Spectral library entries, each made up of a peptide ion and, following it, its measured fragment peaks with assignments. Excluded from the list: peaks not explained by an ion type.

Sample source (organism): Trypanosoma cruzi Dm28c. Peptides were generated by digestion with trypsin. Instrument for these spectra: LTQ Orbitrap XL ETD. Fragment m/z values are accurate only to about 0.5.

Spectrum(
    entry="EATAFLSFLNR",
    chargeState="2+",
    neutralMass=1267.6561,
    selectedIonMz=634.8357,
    peaks=[(284.1, 123, "b3-H2O"), (289.0, 208, "y2"), (355.1, 419, "b4-H2O"), (356.1, 110, "b4-H2O iso1"), (373.1, 135, "b4"), (402.2, 249, "y3"), (484.2, 140, "y8²⁺"), (502.2, 719, "b5-H2O"), (503.3, 233, "b5-H2O iso1"), (520.3, 176, "b5"), (534.9, 153, "y9²⁺"), (549.2, 381, "y4"), (550.3, 144, "y4 iso1"), (702.3, 127, "b7-H2O"), (749.4, 999, "y6"), (750.5, 531, "y6 iso1"), (879.4, 208, "y7-NH3"), (896.4, 533, "y7"), (897.4, 389, "y7 iso1"), (967.6, 143, "y8")]
)
Match probability: 98%

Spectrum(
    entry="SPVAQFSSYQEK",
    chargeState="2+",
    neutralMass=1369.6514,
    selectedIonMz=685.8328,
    peaks=[(266.1, 128, "b3-H2O"), (284.1, 125, "b3"), (355.2, 198, "b4"), (466.2, 95, "b5-NH3"), (483.3, 144, "b5"), (567.2, 140, "y4"), (612.3, 164, "b6-H2O"), (630.3, 245, "b6"), (631.4, 98, "b6 iso1"), (642.4, 416, "y11²⁺"), (654.4, 499, "y5"), (655.3, 166, "y5 iso1"), (741.3, 999, "y6"), (742.3, 393, "y6 iso1"), (888.4, 997, "y7"), (889.4, 347, "y7 iso1"), (1016.4, 524, "y8"), (1017.5, 269, "y8 iso1"), (1087.5, 534, "y9"), (1088.4, 358, "y9 iso1"), (1186.5, 117, "y10")]
)
Match probability: 99%